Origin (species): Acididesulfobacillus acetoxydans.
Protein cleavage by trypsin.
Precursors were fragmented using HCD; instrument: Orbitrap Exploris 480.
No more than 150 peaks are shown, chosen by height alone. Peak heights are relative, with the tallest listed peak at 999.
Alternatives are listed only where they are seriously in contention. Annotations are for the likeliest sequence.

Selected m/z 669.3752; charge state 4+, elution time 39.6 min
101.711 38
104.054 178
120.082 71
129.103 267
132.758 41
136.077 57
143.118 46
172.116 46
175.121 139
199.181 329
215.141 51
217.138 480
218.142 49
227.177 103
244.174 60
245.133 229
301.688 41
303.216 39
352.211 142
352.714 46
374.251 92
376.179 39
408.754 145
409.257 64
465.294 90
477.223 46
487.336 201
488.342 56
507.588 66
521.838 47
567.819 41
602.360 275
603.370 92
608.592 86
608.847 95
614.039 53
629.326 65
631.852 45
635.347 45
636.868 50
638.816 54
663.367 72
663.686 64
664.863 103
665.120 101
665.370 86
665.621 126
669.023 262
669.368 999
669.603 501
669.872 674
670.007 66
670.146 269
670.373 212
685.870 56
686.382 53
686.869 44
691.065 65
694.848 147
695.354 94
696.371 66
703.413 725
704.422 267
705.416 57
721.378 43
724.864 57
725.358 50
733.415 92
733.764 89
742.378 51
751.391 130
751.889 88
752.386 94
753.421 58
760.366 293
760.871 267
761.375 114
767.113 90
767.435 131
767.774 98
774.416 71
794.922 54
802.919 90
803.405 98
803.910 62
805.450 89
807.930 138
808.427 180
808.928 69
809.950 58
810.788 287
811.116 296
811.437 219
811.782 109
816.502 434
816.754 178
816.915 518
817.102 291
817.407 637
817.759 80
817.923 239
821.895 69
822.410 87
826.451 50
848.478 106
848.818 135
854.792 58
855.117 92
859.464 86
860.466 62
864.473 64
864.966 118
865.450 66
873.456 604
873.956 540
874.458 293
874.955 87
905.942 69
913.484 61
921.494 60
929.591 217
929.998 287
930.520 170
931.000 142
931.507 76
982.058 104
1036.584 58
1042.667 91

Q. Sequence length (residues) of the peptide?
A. A total of 23 residues.

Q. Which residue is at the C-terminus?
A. That is arginine (R).

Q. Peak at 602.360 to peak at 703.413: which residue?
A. The residue matching the gap of 101.053 is threonine (T), residue mass 101.048.

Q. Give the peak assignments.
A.
- 175.121: y1
- 303.216: y2
- 374.251: y3
- 487.336: y4
- 244.174: y4(2+)
- 602.360: y5
- 301.688: y5(2+)
- 703.413: y6
- 352.211: y6(2+)
- 816.502: y7
- 408.754: y7(2+)
- 929.591: y8
- 465.294: y8(2+)
- 1042.667: y9
- 521.838: y9(2+)
- 614.039: y16(3+)
- 733.415: y19(3+)
- 767.113: y20(3+)
- 810.788: y21(3+)
- 848.478: y22(3+)
- 245.133: b2
- 376.179: b3
- 477.223: b4
- 724.864: b12(2+)
- 760.366: b13(2+)
- 816.915: b14(2+)
- 873.456: b15(2+)
- 929.998: b16(2+)
- 686.382: y6-NH3
- 921.494: b16-NH3(2+)
- 217.138: a2
- 664.863: parent-H2O(4+)
- 665.120: parent-NH3(4+)
- 199.181: int LL-CO
- 215.141: int LT
- 227.177: int LL
- 104.054: imm M
- 218.142: a2 13C
- 352.714: y6(2+) 13C
- 409.257: y7(2+) 13C
- 488.342: y4 13C
- 665.370: parent-NH3(4+) 13C
- 665.621: parent-NH3(4+) 13C2
- 704.422: y6 13C
- 760.871: b13(2+) 13C
- 761.375: b13(2+) 13C2
- 811.116: y21(3+) 13C
- 848.818: y22(3+) 13C
- 873.956: b15(2+) 13C
- 874.458: b15(2+) 13C2
- 874.955: b15(2+) 13C3

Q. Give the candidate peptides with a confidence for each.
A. MLMTKDDLTRDQALLLLTDLAKR (prob. 0.99)

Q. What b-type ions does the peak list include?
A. b2, b3, b4, b12, b13, b14, b15 and b16.